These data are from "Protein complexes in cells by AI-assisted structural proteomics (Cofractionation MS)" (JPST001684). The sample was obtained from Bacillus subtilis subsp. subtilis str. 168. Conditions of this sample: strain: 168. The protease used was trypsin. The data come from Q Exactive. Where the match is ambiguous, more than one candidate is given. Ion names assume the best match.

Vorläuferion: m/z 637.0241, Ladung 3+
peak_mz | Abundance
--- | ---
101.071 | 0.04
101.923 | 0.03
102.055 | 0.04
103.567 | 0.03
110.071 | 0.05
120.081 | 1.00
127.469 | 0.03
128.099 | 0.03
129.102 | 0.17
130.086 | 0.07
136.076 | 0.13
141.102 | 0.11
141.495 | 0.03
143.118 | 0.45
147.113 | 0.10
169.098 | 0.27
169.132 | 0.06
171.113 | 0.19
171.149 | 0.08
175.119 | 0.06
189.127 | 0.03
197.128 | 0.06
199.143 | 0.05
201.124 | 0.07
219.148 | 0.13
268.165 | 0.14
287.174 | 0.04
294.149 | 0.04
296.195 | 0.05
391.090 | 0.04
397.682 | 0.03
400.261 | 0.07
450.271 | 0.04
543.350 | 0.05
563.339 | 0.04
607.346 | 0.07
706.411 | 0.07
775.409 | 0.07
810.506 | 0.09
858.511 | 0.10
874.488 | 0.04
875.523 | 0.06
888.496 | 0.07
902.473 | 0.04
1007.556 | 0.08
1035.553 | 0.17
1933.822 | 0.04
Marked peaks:
y1 147.113
y2 294.149
y5 607.346
y6 706.411
b2 171.113
b7 775.409
b8 888.496
b9 1035.553
y1-18 129.102
y1-17 130.086
y5-64 543.350
y8-64 810.506
a2 143.118
int PA-28 141.102
int PA 169.098
int LS 201.124
int PAV 268.165
imm F 120.081
imm Y 136.076
Possible sequences: {"GIIGYRDIFPAVLSLM[Oxidation]K": 0.99}
Modifications: oxidation on M16 | Elemental formula: C89H145N21O23S | Precursor error: -2.0 ppm | Matched intensity: 70% | Bond coverage: 8 of 16 | Protein match: (R,R)-butanediol dehydrogenase (bdhA, O34788) | Protein positions: 289-305 | Taxon: Bacillus subtilis | Neutral mass: 1908.050 Da | Residues the ladder does not order: G1-I2, I3-D7, P10-A11, L13-L15